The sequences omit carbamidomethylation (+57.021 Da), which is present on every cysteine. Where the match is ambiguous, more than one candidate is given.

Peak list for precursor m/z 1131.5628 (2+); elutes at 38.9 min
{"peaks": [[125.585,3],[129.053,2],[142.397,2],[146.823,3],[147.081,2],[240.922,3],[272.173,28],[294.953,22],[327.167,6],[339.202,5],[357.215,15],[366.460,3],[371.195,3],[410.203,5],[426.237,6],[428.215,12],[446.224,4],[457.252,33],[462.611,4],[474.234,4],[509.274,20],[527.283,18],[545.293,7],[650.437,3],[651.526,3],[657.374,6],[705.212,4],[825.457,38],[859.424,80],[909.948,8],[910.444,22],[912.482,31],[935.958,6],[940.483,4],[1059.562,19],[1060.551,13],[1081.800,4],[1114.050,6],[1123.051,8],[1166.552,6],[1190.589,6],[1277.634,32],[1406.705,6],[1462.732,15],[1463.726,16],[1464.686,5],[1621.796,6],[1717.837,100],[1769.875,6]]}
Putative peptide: VGVTSTPGTGQSMFSPASIGQPR
Match confidence: high
PTMs: none
Organism: Homo sapiens
Residues whose order the peaks leave open: V1-T4, P7-T9, G10-Q11, P16-A17, S18-I19, G20-Q21, P22-R23
Assignments:
y2	272.17
b4-18	339.20
b4	357.22
b5-18	426.24
y4	457.25
b6-18	527.28
b6	545.29
y6	657.37
y8	825.46
y17^2	859.42
y18^2	909.95
y9	912.48
y10	1059.56
p-17^2	1123.05
y11	1190.59
y12	1277.63
y14	1462.73
y14 iso1	1463.73
y17	1717.84

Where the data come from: Organism(s): Homo sapiens. Fragmentation used: HCD.